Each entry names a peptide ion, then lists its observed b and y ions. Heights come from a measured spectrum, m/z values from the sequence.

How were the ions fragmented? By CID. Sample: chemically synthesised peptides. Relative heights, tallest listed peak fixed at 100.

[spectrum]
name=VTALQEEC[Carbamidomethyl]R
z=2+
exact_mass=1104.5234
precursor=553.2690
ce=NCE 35
175.119 -- 3 <y1>; 201.123 -- 16 <b2>; 272.160 -- 11 <b3>
297.121 -- 1 <y4++>; 335.150 -- 20 <y2>; 361.150 -- 7 <y5++>
385.245 -- 25 <b4>; 417.692 -- 5 <y6++>; 453.211 -- 27 <y7++>
464.192 -- 28 <y3>; 503.735 -- 24 <y8++>; 513.303 -- 56 <b5>
593.235 -- 68 <y4>; 642.346 -- 10 <b6>; 721.293 -- 100 <y5>
771.388 -- 10 <b7>; 834.377 -- 40 <y6>; 905.415 -- 81 <y7>
931.419 -- 5 <b8>; 1006.462 -- 5 <y8>

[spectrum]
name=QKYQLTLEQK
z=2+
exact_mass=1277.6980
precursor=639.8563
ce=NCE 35
257.161 -- 12 <b2>; 275.171 -- 32 <y2>; 309.676 -- 1 <y5++>
331.187 -- 1 <b5++>; 366.219 -- 1 <y6++>; 404.214 -- 19 <y3>
420.224 -- 14 <b3>; 438.253 -- 1 <b7++>; 502.774 -- 3 <b8++>
511.779 -- 6 <y8++>; 517.298 -- 32 <y4>; 548.283 -- 4 <b4>
566.803 -- 5 <b9++>; 575.827 -- 12 <y9++>; 618.346 -- 67 <y5>
661.367 -- 4 <b5>; 731.430 -- 42 <y6>; 762.414 -- 3 <b6>
859.488 -- 35 <y7>; 875.499 -- 6 <b7>; 1004.541 -- 24 <b8>
1022.552 -- 100 <y8>; 1132.600 -- 6 <b9>; 1150.647 -- 2 <y9>

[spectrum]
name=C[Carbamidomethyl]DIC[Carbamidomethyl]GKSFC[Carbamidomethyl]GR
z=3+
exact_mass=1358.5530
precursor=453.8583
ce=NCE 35
175.119 -- 4 <y1>; 232.140 -- 5 <y2>; 270.123 -- 3 <y4++>
276.065 -- 21 <b2>; 313.639 -- 6 <y5++>; 367.652 -- 3 <b6++>
377.687 -- 8 <y6++>; 389.149 -- 19 <b3>; 392.171 -- 23 <y3>
406.198 -- 45 <y7++>; 411.168 -- 5 <b7++>; 484.702 -- 2 <b8++>
486.213 -- 73 <y8++>; 539.240 -- 9 <y4>; 542.755 -- 100 <y9++>
549.180 -- 8 <b4>; 564.717 -- 3 <b9++>; 593.228 -- 2 <b10++>
600.268 -- 34 <y10++>; 606.201 -- 5 <b5>; 626.271 -- 20 <y5>
734.296 -- 4 <b6>; 754.366 -- 1 <y6>; 811.388 -- 2 <y7>
821.328 -- 1 <b7>; 968.396 -- 1 <b8>; 971.419 -- 1 <y8>

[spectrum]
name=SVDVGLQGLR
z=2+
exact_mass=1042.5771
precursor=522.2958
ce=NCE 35
175.119 -- 8 <y1>; 187.108 -- 24 <b2>; 288.203 -- 8 <y2>
293.687 -- 1 <y5++>; 302.135 -- 33 <b3>; 345.224 -- 36 <y3>
371.732 -- 1 <y7++>; 401.203 -- 40 <b4>; 429.246 -- 24 <y8++>
458.225 -- 11 <b5>; 473.283 -- 26 <y4>; 478.780 -- 1 <y9++>
571.309 -- 13 <b6>; 586.367 -- 16 <y5>; 643.389 -- 100 <y6>
699.367 -- 21 <b7>; 742.457 -- 27 <y7>; 756.389 -- 6 <b8>
857.484 -- 95 <y8>; 869.473 -- 11 <b9>